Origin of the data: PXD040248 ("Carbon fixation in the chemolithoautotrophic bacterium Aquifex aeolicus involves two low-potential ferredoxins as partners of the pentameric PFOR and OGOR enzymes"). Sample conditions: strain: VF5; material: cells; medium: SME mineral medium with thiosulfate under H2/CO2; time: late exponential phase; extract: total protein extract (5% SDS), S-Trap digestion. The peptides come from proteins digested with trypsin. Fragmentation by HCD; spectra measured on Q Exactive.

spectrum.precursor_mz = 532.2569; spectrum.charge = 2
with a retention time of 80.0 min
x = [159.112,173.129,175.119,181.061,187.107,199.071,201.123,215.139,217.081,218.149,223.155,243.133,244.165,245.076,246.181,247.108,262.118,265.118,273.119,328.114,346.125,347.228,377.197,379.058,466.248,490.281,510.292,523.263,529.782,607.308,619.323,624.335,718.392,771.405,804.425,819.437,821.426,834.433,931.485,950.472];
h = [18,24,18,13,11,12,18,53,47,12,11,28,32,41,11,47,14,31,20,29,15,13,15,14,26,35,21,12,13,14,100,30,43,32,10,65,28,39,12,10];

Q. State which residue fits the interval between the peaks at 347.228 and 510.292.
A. They sit 163.064 apart, and that matches tyrosine (Y) (residue mass 163.063).

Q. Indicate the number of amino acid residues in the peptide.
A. Residue count: 8.

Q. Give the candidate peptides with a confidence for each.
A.
* EYFNYTVK, probability 99%

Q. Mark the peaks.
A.
m/z 246.181: y2
m/z 265.118: a2
m/z 347.228: y3
m/z 377.197: y6-H2O(2+)
m/z 510.292: y4
m/z 607.308: y5-NH3
m/z 624.335: y5
m/z 771.405: y6